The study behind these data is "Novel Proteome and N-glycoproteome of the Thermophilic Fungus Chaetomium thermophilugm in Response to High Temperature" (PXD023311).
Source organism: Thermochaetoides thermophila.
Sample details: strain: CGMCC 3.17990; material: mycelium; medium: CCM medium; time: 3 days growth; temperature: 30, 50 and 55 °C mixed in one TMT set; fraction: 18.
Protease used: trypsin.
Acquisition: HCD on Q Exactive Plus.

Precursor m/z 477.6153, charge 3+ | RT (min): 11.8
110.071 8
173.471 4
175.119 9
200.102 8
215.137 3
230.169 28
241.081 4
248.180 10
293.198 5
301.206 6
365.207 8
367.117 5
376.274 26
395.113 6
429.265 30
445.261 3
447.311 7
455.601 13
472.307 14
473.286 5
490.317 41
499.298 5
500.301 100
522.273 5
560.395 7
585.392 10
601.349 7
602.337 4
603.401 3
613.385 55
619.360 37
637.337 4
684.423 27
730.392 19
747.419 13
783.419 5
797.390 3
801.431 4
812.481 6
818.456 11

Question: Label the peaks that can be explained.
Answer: 200.10 (internal-QA); 230.17 (tag ion); 301.21 (b1); 365.21 (y4-H2O++); 376.27 (y1); 429.27 (b2); 472.31 (a3); 473.29 (y2-NH3); 490.32 (y2); 500.30 (b3); 585.39 (a4); 601.35 (y3-H2O); 602.34 (y3-NH3); 613.39 (b4); 619.36 (y3); 684.42 (b5); 730.39 (y4-NH3); 747.42 (y4); 801.43 (y5-NH3); 812.48 (b6); 818.46 (y5)

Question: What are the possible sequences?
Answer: [+229.1629]-AQAIAQENK[+229.1629]
Certainty: very strong, 99%
Could also be: none

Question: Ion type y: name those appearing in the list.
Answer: y1, y2, y3, y4 and y5.

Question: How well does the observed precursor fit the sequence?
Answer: From the calculated m/z, 477.6171, an error of -3.8 ppm follows.